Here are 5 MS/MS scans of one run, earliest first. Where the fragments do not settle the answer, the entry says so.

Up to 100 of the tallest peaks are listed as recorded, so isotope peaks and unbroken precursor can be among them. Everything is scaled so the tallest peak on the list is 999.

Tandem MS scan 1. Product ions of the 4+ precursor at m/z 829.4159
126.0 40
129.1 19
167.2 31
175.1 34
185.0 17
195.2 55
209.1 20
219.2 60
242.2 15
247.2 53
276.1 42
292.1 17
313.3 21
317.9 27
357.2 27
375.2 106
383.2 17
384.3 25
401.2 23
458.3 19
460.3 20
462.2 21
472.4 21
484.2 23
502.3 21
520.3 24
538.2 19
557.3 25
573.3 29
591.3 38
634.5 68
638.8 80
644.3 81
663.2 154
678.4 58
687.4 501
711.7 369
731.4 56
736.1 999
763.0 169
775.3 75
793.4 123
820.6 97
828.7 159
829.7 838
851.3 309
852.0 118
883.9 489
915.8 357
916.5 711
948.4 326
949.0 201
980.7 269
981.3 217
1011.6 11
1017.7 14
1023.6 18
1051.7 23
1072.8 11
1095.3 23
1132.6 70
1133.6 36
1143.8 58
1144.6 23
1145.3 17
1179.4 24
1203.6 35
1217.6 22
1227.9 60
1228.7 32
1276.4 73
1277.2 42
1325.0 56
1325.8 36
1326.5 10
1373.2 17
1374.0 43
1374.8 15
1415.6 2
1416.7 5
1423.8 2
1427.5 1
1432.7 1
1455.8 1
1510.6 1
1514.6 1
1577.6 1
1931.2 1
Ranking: {"VFQPPPPPPAPSGDGATEKERGPGGQ[+0.9840]QPPQHR": 0.30, "VFQPPPPPPAPSGDGATEKERGPGGQQ[+0.9840]PPQHR": 0.30, "VFQPPPPPPAPSGDGATEKERGPGGQQPPQHR picked at isotope +1": 0.15, "VFQPPPPPPAPSGDGATEKERGPGGQQPPQ[+0.9840]HR": 0.15}
Protein: Neurabin-2 (Ppp1r9b, Q6R891)
Peak identities for the first candidate: {"175.1": "y1", "634.5": "y5", "317.9": "y5^2", "948.4": "y8", "644.3": "y18^3", "763.0": "y22^3", "1325.0": "y26^2", "883.9": "y26^3", "1374.0": "y27^2", "916.5": "y27^3", "247.2": "b2", "375.2": "b3", "472.4": "b4", "520.3": "y4-17", "357.2": "b3-18", "1203.6": "b25-18^2", "219.2": "a2", "851.3": "y15^2 or y25^3"}

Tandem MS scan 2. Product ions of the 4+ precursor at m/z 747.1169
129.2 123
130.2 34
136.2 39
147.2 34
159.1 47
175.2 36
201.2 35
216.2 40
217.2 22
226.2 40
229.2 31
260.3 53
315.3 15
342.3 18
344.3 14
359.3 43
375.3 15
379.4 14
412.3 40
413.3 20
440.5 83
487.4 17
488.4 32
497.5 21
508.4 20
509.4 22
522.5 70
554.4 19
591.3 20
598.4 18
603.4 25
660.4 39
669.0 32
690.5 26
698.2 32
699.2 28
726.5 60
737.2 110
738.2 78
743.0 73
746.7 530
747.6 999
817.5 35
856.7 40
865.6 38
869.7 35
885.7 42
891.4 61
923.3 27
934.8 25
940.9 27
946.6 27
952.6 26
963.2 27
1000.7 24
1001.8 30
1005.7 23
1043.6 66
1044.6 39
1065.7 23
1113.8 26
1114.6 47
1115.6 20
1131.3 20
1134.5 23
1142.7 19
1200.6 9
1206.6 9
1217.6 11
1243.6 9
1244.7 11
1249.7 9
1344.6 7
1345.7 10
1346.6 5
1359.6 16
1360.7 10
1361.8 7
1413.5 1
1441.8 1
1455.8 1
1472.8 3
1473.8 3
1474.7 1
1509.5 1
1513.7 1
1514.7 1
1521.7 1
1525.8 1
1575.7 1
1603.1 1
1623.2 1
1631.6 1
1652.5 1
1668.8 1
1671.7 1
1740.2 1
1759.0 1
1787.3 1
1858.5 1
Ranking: {"VSKPKWPPEDDVC[+31.9898]KTEAPEDVDLDLK": 0.65, "VSKPKW[+31.9898]PPEDDVCKTEAPEDVDLDLK": 0.15, "anything else": 0.20}
Peak identities for the first candidate: {"147.2": "y1", "260.3": "y2", "375.3": "y3", "488.4": "y4", "603.4": "y5", "817.5": "y7", "946.6": "y8", "1043.6": "y9", "522.5": "y9^2", "1114.6": "y10", "1243.6": "y11", "1344.6": "y12", "1472.8": "y13", "737.2": "y13^2", "891.4": "y23^3", "315.3": "b3", "412.3": "b4", "726.5": "b6", "1142.7": "b20^2", "1249.7": "b22^2", "129.2": "y1-18", "743.0": "precursor-18^4", "159.1": "Imm-W", "1044.6": "y9+i", "1115.6": "y10+i", "1473.8": "y13+i"}

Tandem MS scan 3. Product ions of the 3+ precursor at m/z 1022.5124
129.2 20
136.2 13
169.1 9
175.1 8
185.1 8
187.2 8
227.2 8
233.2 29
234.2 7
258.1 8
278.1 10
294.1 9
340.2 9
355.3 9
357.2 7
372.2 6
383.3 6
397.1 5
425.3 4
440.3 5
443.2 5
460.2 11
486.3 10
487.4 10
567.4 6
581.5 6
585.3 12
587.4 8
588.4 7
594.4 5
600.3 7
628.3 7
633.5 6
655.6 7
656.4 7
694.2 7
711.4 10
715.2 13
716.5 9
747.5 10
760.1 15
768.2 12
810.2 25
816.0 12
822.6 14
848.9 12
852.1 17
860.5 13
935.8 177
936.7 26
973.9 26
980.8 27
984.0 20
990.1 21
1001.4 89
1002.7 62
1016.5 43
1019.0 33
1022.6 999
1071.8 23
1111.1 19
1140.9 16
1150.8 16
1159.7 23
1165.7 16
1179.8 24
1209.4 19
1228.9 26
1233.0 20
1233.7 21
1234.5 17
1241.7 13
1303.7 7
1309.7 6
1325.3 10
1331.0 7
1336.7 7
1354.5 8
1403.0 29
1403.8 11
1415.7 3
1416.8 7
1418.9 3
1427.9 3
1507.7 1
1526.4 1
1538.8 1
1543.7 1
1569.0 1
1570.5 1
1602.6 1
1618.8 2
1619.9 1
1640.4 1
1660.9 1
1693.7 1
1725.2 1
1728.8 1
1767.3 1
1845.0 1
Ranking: {"M[+15.9949]LPELFQDDEKAISPTSATSSGRTPLTR picked at isotope +1": 0.98}
Protein: Unconventional myosin-Va (Myo5a, Q99104)
Peak identities: {"175.1": "y1", "486.3": "y4", "587.4": "y5", "1233.7": "y12", "716.5": "y14^2", "760.1": "y15^2", "852.1": "y17^2", "980.8": "y19^2", "1159.7": "y22^2", "1233.0": "y23^2", "822.6": "y23^3", "1354.5": "y25^2", "1403.0": "y26^2", "935.8": "y26^3", "487.4": "b4", "600.3": "b5", "747.5": "b6", "258.1": "y2-18", "1150.8": "y22-18^2", "340.2": "b3-18", "233.2": "a2", "1016.5": "precursor-18^3"}

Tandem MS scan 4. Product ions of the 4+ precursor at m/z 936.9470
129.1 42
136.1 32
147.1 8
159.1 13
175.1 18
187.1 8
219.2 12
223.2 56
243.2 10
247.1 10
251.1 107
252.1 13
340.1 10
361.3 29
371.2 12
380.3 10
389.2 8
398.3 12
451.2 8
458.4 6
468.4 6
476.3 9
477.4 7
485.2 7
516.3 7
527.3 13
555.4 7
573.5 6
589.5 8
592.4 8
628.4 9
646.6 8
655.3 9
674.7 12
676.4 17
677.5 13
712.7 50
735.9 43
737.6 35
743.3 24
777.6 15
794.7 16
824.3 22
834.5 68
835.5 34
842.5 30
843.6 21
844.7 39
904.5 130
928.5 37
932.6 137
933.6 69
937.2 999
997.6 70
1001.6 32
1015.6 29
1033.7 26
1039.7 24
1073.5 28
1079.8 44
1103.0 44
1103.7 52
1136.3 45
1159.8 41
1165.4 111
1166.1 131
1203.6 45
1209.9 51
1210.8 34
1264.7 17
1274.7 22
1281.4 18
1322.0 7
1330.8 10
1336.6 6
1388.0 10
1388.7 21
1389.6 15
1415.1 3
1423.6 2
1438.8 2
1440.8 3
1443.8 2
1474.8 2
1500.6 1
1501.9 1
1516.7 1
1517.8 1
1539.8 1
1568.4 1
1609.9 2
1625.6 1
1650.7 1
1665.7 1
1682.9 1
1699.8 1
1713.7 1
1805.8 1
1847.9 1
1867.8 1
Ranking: {"HLFETDVQNNKFIEYGEYKNNYYGTSIDSVR picked at isotope +1": 0.90}
Peak identities: {"175.1": "y1", "361.3": "y3", "476.3": "y4", "589.5": "y5", "676.4": "y6", "777.6": "y7", "389.2": "y7^2", "834.5": "y8", "997.6": "y9", "1274.7": "y11", "1388.7": "y12", "1516.7": "y13", "1079.8": "y18^2", "1136.3": "y19^2", "1209.9": "y20^2", "1330.8": "y22^2", "1388.0": "y23^2", "1001.6": "y25^3", "1039.7": "y26^3", "1073.5": "y27^3", "1165.4": "y29^3", "251.1": "b2", "398.3": "b3", "527.3": "b4", "628.4": "b5", "743.3": "b6", "842.5": "b7", "737.6": "b12^2", "458.4": "y4-18", "1264.7": "y21-18^2", "380.3": "b3-18", "223.2": "a2", "932.6": "precursor-18^4", "136.1": "Imm-Y", "835.5": "y8+i", "1389.6": "y12+i", "1517.8": "y13+i"}

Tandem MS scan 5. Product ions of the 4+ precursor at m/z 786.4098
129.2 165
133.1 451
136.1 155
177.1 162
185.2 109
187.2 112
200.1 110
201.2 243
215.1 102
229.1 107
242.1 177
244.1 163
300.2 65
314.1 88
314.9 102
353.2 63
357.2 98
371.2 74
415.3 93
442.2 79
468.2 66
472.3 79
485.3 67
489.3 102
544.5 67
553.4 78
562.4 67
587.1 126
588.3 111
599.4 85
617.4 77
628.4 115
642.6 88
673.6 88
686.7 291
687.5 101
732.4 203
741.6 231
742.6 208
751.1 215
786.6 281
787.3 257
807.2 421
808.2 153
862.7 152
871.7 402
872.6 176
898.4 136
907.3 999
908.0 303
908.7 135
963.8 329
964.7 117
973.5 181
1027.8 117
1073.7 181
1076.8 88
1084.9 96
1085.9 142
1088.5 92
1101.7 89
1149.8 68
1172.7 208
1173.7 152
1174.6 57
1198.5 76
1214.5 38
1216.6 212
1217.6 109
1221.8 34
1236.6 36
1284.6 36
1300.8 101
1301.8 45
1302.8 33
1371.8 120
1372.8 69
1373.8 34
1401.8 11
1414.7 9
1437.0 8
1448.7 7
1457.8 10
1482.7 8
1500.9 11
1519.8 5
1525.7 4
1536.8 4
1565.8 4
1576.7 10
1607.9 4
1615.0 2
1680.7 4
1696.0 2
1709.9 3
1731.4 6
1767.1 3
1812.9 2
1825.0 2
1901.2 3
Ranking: {"LDGETTDLQDQIAELQAQVDELKVQLTK picked at isotope +1": 0.80, "LDGETTDLQDQIAELQAQ[+0.9840]VDELKVQLTK": 0.05, "anything else": 0.15}
Protein: Myosin-10 (Myh10, Q61879)
Peak identities for the first candidate: {"489.3": "y4", "1073.7": "y9", "1172.7": "y10", "587.1": "y10^2", "1300.8": "y11", "1371.8": "y12", "686.7": "y12^2", "807.2": "y14^2", "871.7": "y15^2", "907.3": "y16^2", "963.8": "y17^2", "1027.8": "y18^2", "1084.9": "y19^2", "229.1": "b2", "415.3": "b4", "617.4": "b6", "732.4": "b7", "973.5": "b9", "1088.5": "b10", "1216.6": "b11", "129.2": "y1-18", "472.3": "y4-17", "862.7": "y15-18^2", "1198.5": "b11-18", "201.2": "a2", "1173.7": "y10+i", "1217.6": "b11+i", "1301.8": "y11+i", "1372.8": "y12+i"}

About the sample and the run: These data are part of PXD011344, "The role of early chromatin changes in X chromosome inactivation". Source species: Mus musculus. Sample details: strain: TX1072 female embryonic stem cell line or derived clone; material: embryonic stem cell nuclear extract; extract: anti-FLAG immunoprecipitation, on-bead digest. The protein sample was treated with trypsin for digestion. Tandem mass spectra were obtained on Orbitrap Fusion by means of HCD fragmentation. Low-resolution MS/MS; allow 0.5 m/z on fragment masses.